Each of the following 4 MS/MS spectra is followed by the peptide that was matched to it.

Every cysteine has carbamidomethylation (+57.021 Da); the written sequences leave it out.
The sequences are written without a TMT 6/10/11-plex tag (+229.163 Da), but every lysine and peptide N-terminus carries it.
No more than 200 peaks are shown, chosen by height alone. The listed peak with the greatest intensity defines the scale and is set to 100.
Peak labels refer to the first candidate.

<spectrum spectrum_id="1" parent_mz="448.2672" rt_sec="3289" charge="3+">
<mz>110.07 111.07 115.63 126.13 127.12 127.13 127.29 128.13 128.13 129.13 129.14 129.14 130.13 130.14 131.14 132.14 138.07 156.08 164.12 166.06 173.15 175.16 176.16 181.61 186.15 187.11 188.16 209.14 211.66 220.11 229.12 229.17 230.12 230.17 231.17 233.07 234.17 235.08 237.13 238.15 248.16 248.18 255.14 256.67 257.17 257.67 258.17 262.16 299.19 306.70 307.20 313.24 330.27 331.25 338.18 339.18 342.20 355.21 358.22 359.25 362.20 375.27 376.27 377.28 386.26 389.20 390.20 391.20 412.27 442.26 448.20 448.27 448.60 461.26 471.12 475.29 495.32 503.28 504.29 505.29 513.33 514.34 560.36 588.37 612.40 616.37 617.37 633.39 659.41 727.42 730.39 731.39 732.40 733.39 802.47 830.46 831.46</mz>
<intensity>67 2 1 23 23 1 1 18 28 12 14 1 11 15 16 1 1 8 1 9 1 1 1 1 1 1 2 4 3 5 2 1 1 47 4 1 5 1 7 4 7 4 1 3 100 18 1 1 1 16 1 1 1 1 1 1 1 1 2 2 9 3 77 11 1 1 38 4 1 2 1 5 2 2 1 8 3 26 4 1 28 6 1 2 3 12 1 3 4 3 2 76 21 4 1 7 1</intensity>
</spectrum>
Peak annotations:
ion	m/z
y1	376.27
y2	513.33
y2++	257.17
y3	612.40
y3++	306.70
y4	727.42
b1	390.20
b2	503.28
b3	616.37
b4	731.39
b5	830.46
y1-NH3	359.25
y2-H2O	495.32
a1	362.20
a2	475.29
a3	588.37
a5	802.47
precursor-H2O+++	442.26
int VH-CO	209.14
int LD	229.12
int VH	237.13
int LLD	342.20
imm(H)	110.07
intact tag	230.17
reporter	126.13
reporter	127.12
reporter	127.13
reporter	128.13
reporter	128.13
reporter	129.13
reporter	129.14
reporter	129.14
reporter	130.13
reporter	130.14
reporter	131.14
imm(H) isotope	111.07
reporter isotope	132.14
int LD isotope	230.12
intact tag isotope	231.17
y2++ isotope	257.67
y2++ 2nd isotope	258.17
y3++ isotope	307.20
y1 isotope	377.28
b1 isotope	391.20
b2 isotope	504.29
b2 2nd isotope	505.29
y2 isotope	514.34
b3 isotope	617.37
b4 isotope	732.40
b4 2nd isotope	733.39
b5 isotope	831.46
Candidate: CLLDVHK - 99%
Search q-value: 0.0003

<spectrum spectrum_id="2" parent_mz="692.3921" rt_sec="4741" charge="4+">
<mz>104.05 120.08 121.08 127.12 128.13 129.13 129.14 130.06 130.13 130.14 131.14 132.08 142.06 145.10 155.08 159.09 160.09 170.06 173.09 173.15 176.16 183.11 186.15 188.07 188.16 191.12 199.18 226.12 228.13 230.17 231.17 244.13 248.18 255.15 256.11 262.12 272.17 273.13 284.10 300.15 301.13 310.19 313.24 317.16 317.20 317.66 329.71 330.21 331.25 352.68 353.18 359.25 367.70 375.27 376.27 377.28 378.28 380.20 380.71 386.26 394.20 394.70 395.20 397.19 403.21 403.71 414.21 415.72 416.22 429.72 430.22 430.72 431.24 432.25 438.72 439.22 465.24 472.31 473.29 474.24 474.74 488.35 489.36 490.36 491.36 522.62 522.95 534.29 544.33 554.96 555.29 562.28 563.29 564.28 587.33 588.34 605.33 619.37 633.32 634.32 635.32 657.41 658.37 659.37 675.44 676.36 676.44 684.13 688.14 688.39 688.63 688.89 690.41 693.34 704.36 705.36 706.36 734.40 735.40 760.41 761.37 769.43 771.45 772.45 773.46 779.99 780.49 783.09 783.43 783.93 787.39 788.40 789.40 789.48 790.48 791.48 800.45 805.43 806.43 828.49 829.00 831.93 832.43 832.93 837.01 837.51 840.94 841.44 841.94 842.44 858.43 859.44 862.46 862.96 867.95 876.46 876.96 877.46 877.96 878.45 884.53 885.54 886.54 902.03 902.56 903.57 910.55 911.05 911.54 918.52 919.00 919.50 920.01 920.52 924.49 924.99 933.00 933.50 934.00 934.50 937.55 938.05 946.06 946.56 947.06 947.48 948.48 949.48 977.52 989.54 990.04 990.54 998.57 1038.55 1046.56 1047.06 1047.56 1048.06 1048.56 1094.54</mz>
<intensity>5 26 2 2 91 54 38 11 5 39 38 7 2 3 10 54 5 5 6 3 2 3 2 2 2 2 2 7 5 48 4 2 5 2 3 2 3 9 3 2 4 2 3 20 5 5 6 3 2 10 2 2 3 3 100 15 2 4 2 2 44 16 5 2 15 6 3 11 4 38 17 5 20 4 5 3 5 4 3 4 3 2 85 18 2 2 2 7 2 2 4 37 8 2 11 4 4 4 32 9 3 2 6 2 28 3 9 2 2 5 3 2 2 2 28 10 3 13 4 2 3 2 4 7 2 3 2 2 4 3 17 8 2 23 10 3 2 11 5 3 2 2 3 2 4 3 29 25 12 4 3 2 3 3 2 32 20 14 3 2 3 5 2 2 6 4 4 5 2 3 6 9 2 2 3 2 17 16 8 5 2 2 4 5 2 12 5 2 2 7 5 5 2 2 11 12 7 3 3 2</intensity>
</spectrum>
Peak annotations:
ion	m/z
y1	376.27
y2	489.36
y3	675.44
y4	789.48
y5	902.56
y9++	779.99
y10++	837.01
y11++	910.55
y12++	946.06
b1	317.20
b2	431.24
b3	562.28
b4	633.32
b5	704.36
b8	947.48
b9	1094.54
b11++	783.43
b12++	840.94
b14++	933.00
b15++	989.54
b16++	1046.56
y1-NH3	359.25
y3-NH3++	329.71
y4-NH3	772.45
y5-NH3	885.54
y10-NH3++	828.49
y11-NH3++	902.03
y12-NH3++	937.55
b6-H2O	787.39
b7-H2O	858.43
b12-H2O++	831.93
b12-NH3++	832.43
b13-NH3++	867.95
b14-NH3++	924.49
a3	534.29
a4	605.33
a5	676.36
precursor-NH3++++	688.14
int AT-CO	145.10
int AT-H2O	155.08
int AT	173.09
int AAT-H2O	226.12
int LN	228.13
int AAT	244.13
int FN	262.12
int NW-CO	273.13
int DAL	300.15
int NW	301.13
int LNW	414.21
int NK	472.31
int KD	473.29
int KDA	544.33
int NKD	587.33
int FNK	619.37
int KDAL	657.41
int NKDA	658.37
int AFNK	690.41
int FNKD	734.40
imm(M)	104.05
imm(F)	120.08
imm(W)	159.09
intact tag	230.17
reporter	127.12
reporter	128.13
reporter	129.13
reporter	129.14
reporter	130.13
reporter	130.14
reporter	131.14
imm(F) isotope	121.08
imm(W) isotope	160.09
intact tag isotope	231.17
y3-NH3++ isotope	330.21
y1 isotope	377.28
y1 2nd isotope	378.28
b2 isotope	432.25
y2 isotope	490.36
y2 2nd isotope	491.36
b3 isotope	563.29
b3 2nd isotope	564.28
int NKD isotope	588.34
b4 isotope	634.32
int NKDA isotope	659.37
y3 isotope	676.44
precursor-NH3++++ isotope	688.39
precursor-NH3++++ 2nd isotope	688.63
precursor-NH3++++ 3rd isotope	688.89
b5 isotope	705.36
b5 2nd isotope	706.36
int FNKD isotope	735.40
y4-NH3 isotope	773.46
y9++ isotope	780.49
b11++ isotope	783.93
b6-H2O isotope	788.40
b6-H2O 2nd isotope	789.40
y4 isotope	790.48
y4 2nd isotope	791.48
y10-NH3++ isotope	829.00
b12-NH3++ isotope	832.93
y10++ isotope	837.51
b12++ isotope	841.44
b12++ 2nd isotope	841.94
b12++ 3rd isotope	842.44
b7-H2O isotope	859.44
y5-NH3 isotope	886.54
y5 isotope	903.57
y11++ isotope	911.05
b14-NH3++ isotope	924.99
b14++ isotope	933.50
b14++ 2nd isotope	934.00
b14++ 3rd isotope	934.50
y12-NH3++ isotope	938.05
y12++ isotope	946.56
y12++ 2nd isotope	947.06
b8 isotope	948.48
b8 2nd isotope	949.48
b15++ isotope	990.04
b15++ 2nd isotope	990.54
b16++ isotope	1047.06
b16++ 2nd isotope	1047.56
b16++ 3rd isotope	1048.06
Candidate: SNMAATAAFNKDALLNWLK - 99%
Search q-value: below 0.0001

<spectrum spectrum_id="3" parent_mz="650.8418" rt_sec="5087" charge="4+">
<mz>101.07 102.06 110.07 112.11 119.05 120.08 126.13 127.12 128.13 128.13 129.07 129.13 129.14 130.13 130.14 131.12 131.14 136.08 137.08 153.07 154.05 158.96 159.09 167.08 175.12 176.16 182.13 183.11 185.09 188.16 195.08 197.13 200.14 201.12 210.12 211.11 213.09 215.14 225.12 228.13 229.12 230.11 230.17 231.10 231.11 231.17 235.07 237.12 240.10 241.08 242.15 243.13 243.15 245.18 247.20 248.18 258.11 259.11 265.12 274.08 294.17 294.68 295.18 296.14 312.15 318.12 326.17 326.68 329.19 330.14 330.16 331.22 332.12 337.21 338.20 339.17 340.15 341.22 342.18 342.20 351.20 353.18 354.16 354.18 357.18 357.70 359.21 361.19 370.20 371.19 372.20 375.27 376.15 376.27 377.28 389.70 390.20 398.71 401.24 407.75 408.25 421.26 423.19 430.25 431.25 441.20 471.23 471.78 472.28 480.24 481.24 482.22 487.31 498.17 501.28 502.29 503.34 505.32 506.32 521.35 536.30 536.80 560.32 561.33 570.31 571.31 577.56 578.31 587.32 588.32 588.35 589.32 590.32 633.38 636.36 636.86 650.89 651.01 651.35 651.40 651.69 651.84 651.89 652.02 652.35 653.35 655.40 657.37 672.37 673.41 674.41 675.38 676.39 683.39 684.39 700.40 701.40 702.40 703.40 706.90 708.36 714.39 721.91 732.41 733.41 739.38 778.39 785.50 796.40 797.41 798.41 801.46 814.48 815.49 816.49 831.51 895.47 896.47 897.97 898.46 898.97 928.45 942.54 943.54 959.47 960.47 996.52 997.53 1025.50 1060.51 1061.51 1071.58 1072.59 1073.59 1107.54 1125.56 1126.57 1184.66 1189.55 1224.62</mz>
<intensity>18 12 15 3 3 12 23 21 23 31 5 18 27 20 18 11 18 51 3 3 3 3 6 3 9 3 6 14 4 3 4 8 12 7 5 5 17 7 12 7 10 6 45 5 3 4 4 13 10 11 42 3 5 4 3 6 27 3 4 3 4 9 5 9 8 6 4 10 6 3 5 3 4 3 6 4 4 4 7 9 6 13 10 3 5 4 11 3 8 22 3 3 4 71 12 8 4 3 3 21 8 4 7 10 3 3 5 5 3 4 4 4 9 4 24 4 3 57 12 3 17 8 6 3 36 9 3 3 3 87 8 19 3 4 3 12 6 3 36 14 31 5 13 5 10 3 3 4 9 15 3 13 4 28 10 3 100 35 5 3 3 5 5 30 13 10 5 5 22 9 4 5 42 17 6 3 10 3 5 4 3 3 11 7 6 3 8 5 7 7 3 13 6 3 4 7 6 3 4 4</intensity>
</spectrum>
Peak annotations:
ion	m/z
y1	376.27
y2	505.32
y3++	326.68
y4	739.38
y4++	370.20
y5	796.40
y5++	398.71
y6	959.47
y6++	480.24
y7	1060.51
y8	1189.55
b1	359.21
b2	430.25
b3	501.28
b4	588.32
b5	701.40
b6	814.48
b7	942.54
b8	1071.58
b9	1184.66
y2-H2O	487.31
y3-CH4SO	588.35
y3-CH4SO++	294.68
y4-CH4SO	675.38
y4-CH4SO++	338.20
y4-H2O++	361.19
y5-CH4SO	732.41
y5-H2O	778.39
y5-H2O++	389.70
y6-CH4SO	895.47
y6-H2O++	471.23
y7-CH4SO	996.52
y8-CH4SO	1125.56
y9-CH4SO	1224.62
b4-H2O	570.31
b5-H2O	683.39
a1	331.22
a4	560.32
a5	673.41
int SI-H2O	183.11
int QV-CO	200.14
int SI	201.12
int VE-H2O	211.11
int ET-H2O	213.09
int EL-CO	215.14
int EL-H2O	225.12
int QV	228.13
int VE	229.12
int AAS	230.11
int ET	231.10
int SM(ox)	235.07
int TY-CO	237.12
int QE-H2O	240.10
int LQ	242.15
int EL	243.13
int QE	258.11
int TY	265.12
int VET-H2O	312.15
int VET	330.16
int QVE-H2O	339.17
int LQV	341.22
int LQE-H2O	353.18
int QVE	357.18
int LQE	371.19
imm(Q)	101.07
imm(E)	102.06
imm(Y)	136.08
intact tag	230.17
reporter	126.13
reporter	127.12
reporter	128.13
reporter	128.13
reporter	129.13
reporter	129.14
reporter	130.13
reporter	130.14
reporter	131.14
imm(Y) isotope	137.08
intact tag isotope	231.17
int LQ isotope	243.15
int QE isotope	259.11
y3-CH4SO++ isotope	295.18
int LQE-H2O isotope	354.18
int LQE isotope	372.20
y1 isotope	377.28
y5-H2O++ isotope	390.20
b2 isotope	431.25
b3 isotope	502.29
y2 isotope	506.32
a4 isotope	561.33
b4-H2O isotope	571.31
b4 isotope	589.32
b4 2nd isotope	590.32
a5 isotope	674.41
y4-CH4SO isotope	676.39
b5-H2O isotope	684.39
b5 isotope	702.40
b5 2nd isotope	703.40
y5-CH4SO isotope	733.41
y5 isotope	797.41
y5 2nd isotope	798.41
b6 isotope	815.49
b6 2nd isotope	816.49
y6-CH4SO isotope	896.47
b7 isotope	943.54
y6 isotope	960.47
y7-CH4SO isotope	997.53
y7 isotope	1061.51
b8 isotope	1072.59
b8 2nd isotope	1073.59
y8-CH4SO isotope	1126.57
Candidate: EAASILQELQVETYGSM(ox)EK - 99%
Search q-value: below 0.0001

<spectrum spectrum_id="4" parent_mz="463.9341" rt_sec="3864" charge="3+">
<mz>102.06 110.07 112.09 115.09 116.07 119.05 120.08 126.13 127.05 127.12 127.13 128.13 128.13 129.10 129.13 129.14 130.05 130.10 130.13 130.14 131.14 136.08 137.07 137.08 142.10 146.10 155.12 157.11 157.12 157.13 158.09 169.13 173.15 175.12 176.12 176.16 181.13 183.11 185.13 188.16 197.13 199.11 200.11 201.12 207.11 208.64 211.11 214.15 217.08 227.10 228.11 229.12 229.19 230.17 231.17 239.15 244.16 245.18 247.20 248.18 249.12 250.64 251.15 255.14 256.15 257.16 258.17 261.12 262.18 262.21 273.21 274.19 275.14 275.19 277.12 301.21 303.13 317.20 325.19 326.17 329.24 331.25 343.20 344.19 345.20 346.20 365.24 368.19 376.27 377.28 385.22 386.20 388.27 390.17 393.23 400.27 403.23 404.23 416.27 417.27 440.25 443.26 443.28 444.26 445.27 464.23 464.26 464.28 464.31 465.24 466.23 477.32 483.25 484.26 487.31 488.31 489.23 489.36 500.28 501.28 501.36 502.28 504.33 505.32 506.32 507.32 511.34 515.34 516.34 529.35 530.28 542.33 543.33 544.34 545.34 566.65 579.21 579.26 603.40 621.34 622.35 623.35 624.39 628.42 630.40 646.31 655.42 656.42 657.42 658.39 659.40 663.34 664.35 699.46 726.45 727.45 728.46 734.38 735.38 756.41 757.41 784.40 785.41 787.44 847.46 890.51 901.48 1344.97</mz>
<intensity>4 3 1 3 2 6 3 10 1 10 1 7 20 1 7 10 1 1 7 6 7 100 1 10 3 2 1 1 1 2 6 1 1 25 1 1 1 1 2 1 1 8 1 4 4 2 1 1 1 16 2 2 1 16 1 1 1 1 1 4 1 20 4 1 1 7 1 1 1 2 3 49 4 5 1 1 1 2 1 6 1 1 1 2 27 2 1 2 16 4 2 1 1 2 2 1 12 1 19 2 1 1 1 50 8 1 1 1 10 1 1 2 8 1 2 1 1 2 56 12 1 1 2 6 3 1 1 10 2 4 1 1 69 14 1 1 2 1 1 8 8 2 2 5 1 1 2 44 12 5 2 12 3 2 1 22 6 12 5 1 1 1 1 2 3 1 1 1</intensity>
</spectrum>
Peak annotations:
ion	m/z
y1	175.12
y2	274.19
y3	403.23
y4	500.28
y4++	250.64
y5	663.34
y6	734.38
y7	847.46
b1	345.20
b2	444.26
b3	543.33
b4	656.42
b5	727.45
b6	890.51
y1-H2O	157.11
y1-NH3	158.09
y2-NH3	257.16
y3-H2O	385.22
y3-NH3	386.20
y4-NH3	483.25
y5-NH3	646.31
a1	317.20
a2	416.27
a3	515.34
a4	628.42
a5	699.46
int LA-CO	157.13
int LA	185.13
int PE-CO	199.11
int EV-CO	201.12
int EV-H2O	211.11
int PE	227.10
int EV	229.12
int YP	261.12
int PEV	326.17
int YPE	390.17
int YPEV	489.23
imm(E)	102.06
imm(R-NH3)	112.09
imm(Y)	136.08
intact tag	230.17
reporter	126.13
reporter	127.12
reporter	127.13
reporter	128.13
reporter	128.13
reporter	129.13
reporter	129.14
reporter	130.13
reporter	130.14
reporter	131.14
imm(Y) isotope	137.08
y1 isotope	176.12
int PE-CO isotope	200.11
int PE isotope	228.11
intact tag isotope	231.17
y4++ isotope	251.15
y2 isotope	275.19
b1 isotope	346.20
y3 isotope	404.23
a2 isotope	417.27
b2 isotope	445.27
y4-NH3 isotope	484.26
y4 isotope	501.28
y4 2nd isotope	502.28
a3 isotope	516.34
b3 isotope	544.34
b3 2nd isotope	545.34
b4 isotope	657.42
y5 isotope	664.35
b5 isotope	728.46
y6 isotope	735.38
Candidate: DVVLAYPEVR - 99%
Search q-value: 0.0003

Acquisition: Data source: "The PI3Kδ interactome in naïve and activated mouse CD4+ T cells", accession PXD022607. The biological source of the sample is Mus musculus. Streptavidin pull-down of p110δ-AviTag or control from lysates; in-gel trypsin digestion; TMT10plex labelling; high-pH reversed-phase fractionation; nLC-MS/MS on Q Exactive Plus with HCD. Sample conditions: material: CD4+ T cell blasts; extract: streptavidin affinity purification; mixed: p110δ-AviTag vs control pull-down, unstimulated vs TCR-stimulated. enzyme=trypsin. Instrument: Q Exactive Plus, HCD.